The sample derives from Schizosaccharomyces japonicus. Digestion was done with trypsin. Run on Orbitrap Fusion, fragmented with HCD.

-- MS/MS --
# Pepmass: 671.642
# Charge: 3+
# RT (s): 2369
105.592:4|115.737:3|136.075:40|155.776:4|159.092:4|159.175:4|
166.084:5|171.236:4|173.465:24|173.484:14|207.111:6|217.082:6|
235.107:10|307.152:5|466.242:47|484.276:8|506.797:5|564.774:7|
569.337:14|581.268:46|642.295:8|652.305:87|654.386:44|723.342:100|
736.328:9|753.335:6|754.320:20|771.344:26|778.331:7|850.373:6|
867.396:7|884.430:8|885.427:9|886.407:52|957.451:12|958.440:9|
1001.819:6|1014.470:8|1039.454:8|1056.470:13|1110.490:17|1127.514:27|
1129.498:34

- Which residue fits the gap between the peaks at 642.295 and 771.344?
  The spacing of 129.049 matches glutamate (E), whose residue mass is 129.043.

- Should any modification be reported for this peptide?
  Yes, as follows: deamidation on N9.

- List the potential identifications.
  {"WVGNANELN[Deamidated]GAYAADGYAR": "confident, 98%"}

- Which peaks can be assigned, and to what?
  136.075 [imm(Y)], 159.092 [imm(W)], 207.111 [internal AY-CO], 235.107 [internal AY], 466.242 [y4], 581.268 [y5], 642.295 [b6], 652.305 [y6], 723.342 [y7], 753.335 [b7-H2O], 754.320 [b7-NH3], 771.344 [b7], 867.396 [b8-NH3], 884.430 [b8], 886.407 [y8], 957.451 [y9], 1014.470 [y10], 1039.454 [b10-NH3], 1056.470 [b10], 1110.490 [b11-NH3], 1127.514 [b11], 1129.498 [y11]

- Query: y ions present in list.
  y4, y5, y6, y7, y8, y9, y10 and y11.